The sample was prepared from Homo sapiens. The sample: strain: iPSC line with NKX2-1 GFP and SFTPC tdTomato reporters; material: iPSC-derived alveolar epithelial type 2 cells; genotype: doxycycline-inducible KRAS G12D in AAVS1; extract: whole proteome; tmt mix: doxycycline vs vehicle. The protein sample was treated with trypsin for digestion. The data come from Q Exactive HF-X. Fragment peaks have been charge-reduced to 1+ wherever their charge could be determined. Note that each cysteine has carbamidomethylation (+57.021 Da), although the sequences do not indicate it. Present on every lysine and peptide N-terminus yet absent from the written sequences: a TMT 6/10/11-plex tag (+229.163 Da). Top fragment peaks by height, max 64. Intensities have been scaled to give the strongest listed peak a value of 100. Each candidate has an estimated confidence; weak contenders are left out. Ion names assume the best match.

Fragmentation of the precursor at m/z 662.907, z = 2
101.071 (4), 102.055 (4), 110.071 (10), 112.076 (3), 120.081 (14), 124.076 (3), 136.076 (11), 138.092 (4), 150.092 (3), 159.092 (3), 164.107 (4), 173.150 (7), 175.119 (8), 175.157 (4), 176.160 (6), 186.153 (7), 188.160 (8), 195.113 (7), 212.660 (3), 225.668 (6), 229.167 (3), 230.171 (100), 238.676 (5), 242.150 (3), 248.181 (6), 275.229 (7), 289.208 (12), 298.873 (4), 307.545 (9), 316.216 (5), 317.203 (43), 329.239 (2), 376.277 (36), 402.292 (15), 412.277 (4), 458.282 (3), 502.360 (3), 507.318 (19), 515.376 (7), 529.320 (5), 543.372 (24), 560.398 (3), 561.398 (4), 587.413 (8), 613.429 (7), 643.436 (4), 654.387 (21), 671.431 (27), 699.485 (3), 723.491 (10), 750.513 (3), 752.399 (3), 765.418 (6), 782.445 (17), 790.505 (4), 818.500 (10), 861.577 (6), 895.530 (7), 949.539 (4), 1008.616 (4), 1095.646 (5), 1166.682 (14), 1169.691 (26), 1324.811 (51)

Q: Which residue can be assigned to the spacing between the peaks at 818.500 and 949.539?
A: The peaks are 131.039 apart, matching methionine (M) with residue mass 131.040.

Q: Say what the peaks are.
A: 376.277 is y1 +K; 507.318 is y2 +M; 654.387 is y3 +F; 782.445 is y4 +Q; 895.530 is y5 +I; 1008.616 is y6 +L; 317.203 is b1 +S; 543.372 is b3 +LI; 671.431 is b4 +Q; 818.500 is b5 +F; 949.539 is b6 +M; 765.418 is y4-NH3; 412.277 is b2-H2O; 289.208 is a1; 402.292 is a2; 515.376 is a3; 643.436 is a4; 790.505 is a5; 1324.811 is precursor; 101.071 is imm Q; 120.081 is imm F; 230.171 is intact tag

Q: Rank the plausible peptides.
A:
1. SLIQFMK	almost certain